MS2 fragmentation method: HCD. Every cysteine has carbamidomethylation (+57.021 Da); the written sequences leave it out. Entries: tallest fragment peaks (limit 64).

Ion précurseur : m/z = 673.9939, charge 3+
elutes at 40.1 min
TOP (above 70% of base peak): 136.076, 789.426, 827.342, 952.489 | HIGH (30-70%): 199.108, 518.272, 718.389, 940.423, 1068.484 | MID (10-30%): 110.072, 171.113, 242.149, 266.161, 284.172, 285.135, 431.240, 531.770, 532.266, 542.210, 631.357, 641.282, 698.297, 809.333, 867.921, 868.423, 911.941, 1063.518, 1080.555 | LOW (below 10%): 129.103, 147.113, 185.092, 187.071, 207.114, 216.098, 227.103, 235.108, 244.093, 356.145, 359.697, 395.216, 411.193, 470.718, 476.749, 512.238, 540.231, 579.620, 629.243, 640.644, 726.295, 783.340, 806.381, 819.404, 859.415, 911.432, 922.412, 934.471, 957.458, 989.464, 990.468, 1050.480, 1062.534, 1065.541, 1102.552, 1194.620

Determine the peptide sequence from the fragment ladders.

At charge 3+, a precursor m/z of 673.9939 gives a neutral mass of 2018.960 Da.

Stepping through the y ions from the C-terminus, beginning from water plus a proton (19.018):
y1 147.113: +128.095 = K
y2 284.172: +137.059 = H
y3 431.240: +147.068 = F
y4 518.272: +87.032 = S
y5 631.357: +113.085 = L/I
y6 718.389: +87.032 = S
y7 789.426: +71.037 = A
y8 952.489: +163.063 = Y
y9 1080.555: +128.066 = Q
Gap between the last y ion and the whole peptide (MH+): 939.41 = a gap that this step does not resolve

b series, N-terminal residue first, counted from a proton (1.007):
b2 199.108: +198.101 = a gap that could be P + T
b ion 512.238: +313.130 = a gap that this step does not resolve
b ion 641.282: +129.044 = E
b ion 698.297: +57.015 = G
b ion 827.342: +129.045 = E
b ion 940.423: +113.081 = L/I
b ion 1068.484: +128.061 = Q

Reading, N- to C-terminus: [198.101 Da][313.130 Da]EGELQYASLSFHK (unresolved stretches are given as masses). Leu and Ile weigh the same, so both are written L.

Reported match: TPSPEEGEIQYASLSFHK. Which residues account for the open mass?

TP accounts for the 198.101 gap (calc. 198.100).
SPE accounts for the 313.130 gap (calc. 313.127).
The peptide's calculated mass is 2018.959 Da.

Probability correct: 0.98
Ions assigned: 110.072 = imm. H, 129.103 = y1-H2O, 136.076 = imm. Y, 147.113 = y1, 171.113 = a2, 185.092 = internal PS, 187.071 = internal EG, 199.108 = b2, 207.114 = internal YA-CO, 227.103 = internal PE, 235.108 = internal YA, 242.149 = internal IQ, 266.161 = y2-H2O, 284.172 = y2, 285.135 = internal FH, 356.145 = internal PEE, 359.697 = y6++, 395.216 = y7++, 431.240 = y3, 476.749 = y8++, 512.238 = b5, 518.272 = y4, 531.770 = y9-H2O++, 532.266 = y9-NH3++, 540.231 = internal PSPEE, 542.210 = internal PEEGE, 631.357 = y5, 641.282 = b6, 698.297 = b7, 718.389 = y6, 789.426 = y7, 809.333 = b8-H2O, 827.342 = b8, 859.415 = y15-NH3++, 867.921 = y15++, 868.423 = y15++ isotope, 911.432 = y16++, 922.412 = b9-H2O, 934.471 = y8-H2O, 940.423 = b9, 952.489 = y8, 1050.480 = b10-H2O, 1062.534 = y9-H2O, 1063.518 = y9-NH3, 1068.484 = b10, 1080.555 = y9